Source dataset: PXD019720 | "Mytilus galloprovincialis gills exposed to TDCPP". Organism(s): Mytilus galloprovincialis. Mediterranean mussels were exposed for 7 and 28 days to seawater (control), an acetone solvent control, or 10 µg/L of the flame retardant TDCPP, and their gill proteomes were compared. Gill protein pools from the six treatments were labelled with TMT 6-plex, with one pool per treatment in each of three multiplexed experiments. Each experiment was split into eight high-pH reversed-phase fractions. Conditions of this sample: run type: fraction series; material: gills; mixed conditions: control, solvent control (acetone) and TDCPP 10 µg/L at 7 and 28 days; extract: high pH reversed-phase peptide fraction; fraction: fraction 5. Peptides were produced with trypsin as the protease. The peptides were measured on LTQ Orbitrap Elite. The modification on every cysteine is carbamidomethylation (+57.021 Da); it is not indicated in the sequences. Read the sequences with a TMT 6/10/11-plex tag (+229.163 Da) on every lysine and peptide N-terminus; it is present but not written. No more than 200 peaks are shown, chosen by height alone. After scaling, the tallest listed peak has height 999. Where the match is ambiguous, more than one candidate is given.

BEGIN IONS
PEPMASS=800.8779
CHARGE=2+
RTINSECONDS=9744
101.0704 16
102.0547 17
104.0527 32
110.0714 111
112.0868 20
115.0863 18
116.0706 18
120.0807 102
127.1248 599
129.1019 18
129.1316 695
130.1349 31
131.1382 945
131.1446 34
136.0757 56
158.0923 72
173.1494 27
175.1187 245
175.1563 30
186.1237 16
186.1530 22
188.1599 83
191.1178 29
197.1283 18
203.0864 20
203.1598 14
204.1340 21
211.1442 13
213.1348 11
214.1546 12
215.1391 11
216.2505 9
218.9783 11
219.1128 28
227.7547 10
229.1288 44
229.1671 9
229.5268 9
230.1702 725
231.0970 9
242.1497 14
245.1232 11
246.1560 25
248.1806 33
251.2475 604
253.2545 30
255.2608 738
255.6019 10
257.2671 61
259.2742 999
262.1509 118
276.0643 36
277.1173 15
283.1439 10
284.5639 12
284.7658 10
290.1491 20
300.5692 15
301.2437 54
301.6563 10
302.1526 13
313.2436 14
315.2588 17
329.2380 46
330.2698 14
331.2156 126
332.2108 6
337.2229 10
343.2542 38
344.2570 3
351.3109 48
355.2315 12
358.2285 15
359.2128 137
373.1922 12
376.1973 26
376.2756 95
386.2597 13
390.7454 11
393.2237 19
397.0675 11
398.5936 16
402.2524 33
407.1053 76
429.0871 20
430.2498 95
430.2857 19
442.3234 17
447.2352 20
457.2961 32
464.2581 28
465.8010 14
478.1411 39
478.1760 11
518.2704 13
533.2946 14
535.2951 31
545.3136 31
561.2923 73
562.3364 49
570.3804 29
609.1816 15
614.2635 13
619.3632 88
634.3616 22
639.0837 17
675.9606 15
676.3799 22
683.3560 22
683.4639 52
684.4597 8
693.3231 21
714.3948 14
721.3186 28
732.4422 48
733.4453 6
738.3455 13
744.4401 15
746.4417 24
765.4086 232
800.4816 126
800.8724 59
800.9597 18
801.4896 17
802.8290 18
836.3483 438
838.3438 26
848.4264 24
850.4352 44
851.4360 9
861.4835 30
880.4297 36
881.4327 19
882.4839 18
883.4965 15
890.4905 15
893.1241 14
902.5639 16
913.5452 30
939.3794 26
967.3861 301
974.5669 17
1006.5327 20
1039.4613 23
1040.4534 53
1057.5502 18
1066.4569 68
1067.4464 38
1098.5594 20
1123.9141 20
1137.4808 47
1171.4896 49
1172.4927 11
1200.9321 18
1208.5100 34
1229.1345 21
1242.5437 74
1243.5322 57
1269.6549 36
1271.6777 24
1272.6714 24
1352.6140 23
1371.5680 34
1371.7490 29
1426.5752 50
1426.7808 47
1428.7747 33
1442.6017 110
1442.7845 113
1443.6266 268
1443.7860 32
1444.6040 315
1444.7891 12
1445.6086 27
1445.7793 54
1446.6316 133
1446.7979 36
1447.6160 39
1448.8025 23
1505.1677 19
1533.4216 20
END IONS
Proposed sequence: EAMCDMVAAFAR
Match confidence: very strong
Theoretical neutral mass: 1599.7410 Da
Intensity explained: 47%
Backbone bonds with an ion: 11 of 11
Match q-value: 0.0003
Source protein: SCO-spondin (MGAL_10B040589, A0A8B6DPQ0)
Species: Mytilus galloprovincialis
Observed mass: 1599.741 Da
Order not fixed by the main ion series: none
Fragment matches: immonium E = 102.0547, immonium M = 104.0527, immonium R-NH3 = 112.0868, immonium F = 120.0807, reporter = 127.1248, reporter = 129.1316, reporter = 130.1349, reporter = 131.1382, reporter = 131.1446, y1-NH3 = 158.0923, y1 = 175.1187, y2-NH3 = 229.1288, whole tag = 230.1702, int VAA = 242.1497, y2 = 246.1560, int AAF = 290.1491, int MVA = 302.1526, a1 = 331.2156, b1 = 359.2128, int MVAA = 373.1922, y3-NH3 = 376.1973, y3 = 393.2237, a2 = 402.2524, int MCD = 407.1053, b2 = 430.2498, y4-NH3 = 447.2352, y4 = 464.2581, int AMCD = 478.1411, y5-NH3 = 518.2704, a3 = 533.2946, y5 = 535.2951, b3 = 561.2923, y6 = 634.3616, a4 = 693.3231, b4 = 721.3186, y7 = 765.4086, parent^2+ = 800.8724, b5 = 836.3483, y8 = 880.4297, y8 isotope = 881.4327, b6 = 967.3861, y9 = 1040.4534, b7 = 1066.4569, b8 = 1137.4808, y10 = 1171.4896, y10 isotope = 1172.4927, b9 = 1208.5100, y11 = 1242.5437